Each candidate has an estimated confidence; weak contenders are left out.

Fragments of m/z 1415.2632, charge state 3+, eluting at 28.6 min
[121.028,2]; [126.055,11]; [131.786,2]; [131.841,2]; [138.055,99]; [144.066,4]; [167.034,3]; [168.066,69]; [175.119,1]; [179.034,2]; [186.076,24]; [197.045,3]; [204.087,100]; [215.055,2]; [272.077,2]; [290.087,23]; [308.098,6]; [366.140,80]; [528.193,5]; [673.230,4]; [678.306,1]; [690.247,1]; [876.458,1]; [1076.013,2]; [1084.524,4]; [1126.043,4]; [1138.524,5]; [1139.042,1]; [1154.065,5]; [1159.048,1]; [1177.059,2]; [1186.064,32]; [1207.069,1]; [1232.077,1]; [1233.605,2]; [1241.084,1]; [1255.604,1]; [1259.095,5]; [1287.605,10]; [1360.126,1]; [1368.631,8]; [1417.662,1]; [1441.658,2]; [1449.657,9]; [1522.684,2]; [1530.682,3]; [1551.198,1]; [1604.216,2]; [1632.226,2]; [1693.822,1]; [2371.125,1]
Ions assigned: y1+ +R (175.119); b9+ (876.458); b11+ +M[+15.9949]D (1138.524); b17+ (1693.822); b15-CH4SO+ (1417.662); oxonium HexNAc fragment (138.055); oxonium HexNAc fragment (144.066); oxonium HexNAc-2H2O (168.066); oxonium HexNAc-H2O (186.076); oxonium HexNAc (204.087); oxonium NeuGc-H2O (290.087); oxonium NeuGc (308.098); oxonium HexHexNAc (366.140); oxonium Hex2HexNAc (528.193); Y0++ (1084.524); Y1++ (1186.064); Y1+Fuc++ (1259.095); Y2++ (1287.605); Y3++ (1368.631); Y4++ (1449.657); Y5++ (1530.682); Y1+ (2371.125)
Call: YKGTAGNALM[+15.9949]DGASQLVGEN[+2075.7299]R
Certainty: fairly confident
Formula: C168H275N33O91S; Backbone bonds with an ion: 4 of 20; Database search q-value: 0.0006; From protein: Fibrinogen beta chain (Fgb, Q8K0E8); Protein positions: 365-385; Species: Mus musculus; Measured neutral mass: 4242.768 Da

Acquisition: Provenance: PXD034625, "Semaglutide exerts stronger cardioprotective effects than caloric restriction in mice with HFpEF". The origin of the sample is Mus musculus. Sample conditions: material: blood plasma. Protein cleavage by trypsin. Fragmented using HCD.